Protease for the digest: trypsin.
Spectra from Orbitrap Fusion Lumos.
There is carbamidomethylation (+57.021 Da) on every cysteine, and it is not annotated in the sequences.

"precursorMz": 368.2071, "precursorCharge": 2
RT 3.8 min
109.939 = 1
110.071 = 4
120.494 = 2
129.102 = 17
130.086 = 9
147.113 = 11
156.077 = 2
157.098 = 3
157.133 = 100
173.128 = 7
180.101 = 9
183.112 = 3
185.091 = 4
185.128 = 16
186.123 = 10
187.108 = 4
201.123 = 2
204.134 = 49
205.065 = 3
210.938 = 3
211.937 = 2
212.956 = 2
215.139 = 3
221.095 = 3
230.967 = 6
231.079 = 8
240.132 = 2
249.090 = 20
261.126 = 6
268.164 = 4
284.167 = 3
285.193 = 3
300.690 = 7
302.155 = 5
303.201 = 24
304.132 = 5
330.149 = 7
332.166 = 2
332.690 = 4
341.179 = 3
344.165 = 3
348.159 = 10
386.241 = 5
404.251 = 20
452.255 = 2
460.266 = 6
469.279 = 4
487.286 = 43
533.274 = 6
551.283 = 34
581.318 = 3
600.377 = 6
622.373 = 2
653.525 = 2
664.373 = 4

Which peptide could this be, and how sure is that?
{"ALM[Oxidation]TVGK": "confident, 99%"}

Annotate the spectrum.
147.113 y1, 204.134 y2, 303.201 y3, 404.251 y4, 551.283 y5, 664.373 y6, 332.690 y6^2+, 185.128 b2, 332.166 b3, 129.102 y1-H2O, 130.086 y1-NH3, 186.123 y2-H2O, 187.108 y2-NH3, 285.193 y3-H2O, 386.241 y4-H2O, 487.286 y5-CH4SO, 533.274 y5-H2O, 300.690 y6-CH4SO^2+, 268.164 b3-CH4SO, 157.133 a2, 157.098 int. VG, 173.128 int. TV-CO, 183.112 int. TV-H2O, 201.123 int. TV, 221.095 int. M[Oxidation]T-CO, 231.079 int. M[Oxidation]T-H2O, 249.090 int. M[Oxidation]T, 261.126 int. LM[Oxidation], 330.149 int. M[Oxidation]TV-H2O, 348.159 int. M[Oxidation]TV